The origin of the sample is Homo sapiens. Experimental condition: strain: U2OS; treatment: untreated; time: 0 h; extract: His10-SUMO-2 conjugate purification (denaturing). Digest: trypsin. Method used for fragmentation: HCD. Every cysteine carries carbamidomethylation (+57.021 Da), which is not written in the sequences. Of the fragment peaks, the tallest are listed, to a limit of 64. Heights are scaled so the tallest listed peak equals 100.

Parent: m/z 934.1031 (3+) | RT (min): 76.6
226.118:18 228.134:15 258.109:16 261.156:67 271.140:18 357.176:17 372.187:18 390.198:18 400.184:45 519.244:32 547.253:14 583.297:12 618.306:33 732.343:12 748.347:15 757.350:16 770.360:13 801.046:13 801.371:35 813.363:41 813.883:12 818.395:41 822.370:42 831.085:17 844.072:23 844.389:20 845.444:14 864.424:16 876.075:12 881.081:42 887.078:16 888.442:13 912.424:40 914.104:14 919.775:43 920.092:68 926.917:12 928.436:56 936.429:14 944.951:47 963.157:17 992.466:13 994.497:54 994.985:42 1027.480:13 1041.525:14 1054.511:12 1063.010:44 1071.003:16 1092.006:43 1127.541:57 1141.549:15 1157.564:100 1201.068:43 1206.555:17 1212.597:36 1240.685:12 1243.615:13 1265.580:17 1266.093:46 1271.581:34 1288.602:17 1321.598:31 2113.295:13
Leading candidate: [Carbamyl]-VQEFEHVNGRWSMPELAEVEENK, probability 99%
PTMs: carbamylation on the N-terminus
Precursor error: -1.7 ppm
Matched intensity: 61%
Species: Homo sapiens
Measured neutral mass: 2799.287 Da
Order not shown by the fragments: V1-Q2, N8-S12, P14-L16, N22-K23
Annotated peaks:
- QE internal, 258.11
- y2, 261.16
- b2, 271.14
- a3, 372.19
- y3, 390.20
- b3, 400.18
- y4, 519.24
- b4, 547.25
- y5, 618.31
- b12-NH3++, 748.35
- y20+++, 801.05
- y7-NH3, 801.37
- b6, 813.36
- y7, 818.40
- b13++, 822.37
- b7, 912.42
- b15-NH3++, 926.92
- p-NH3+++, 928.44
- y16-NH3++, 936.43
- y16++, 944.95
- y17++, 994.50
- b17++, 1027.48
- y18-NH3++, 1054.51
- y18++, 1063.01
- b18++, 1092.01
- y19++, 1127.54
- b19++, 1141.55
- y10, 1157.56
- y20++, 1201.07
- y21++, 1265.58
- y11-NH3, 1271.58
- y11, 1288.60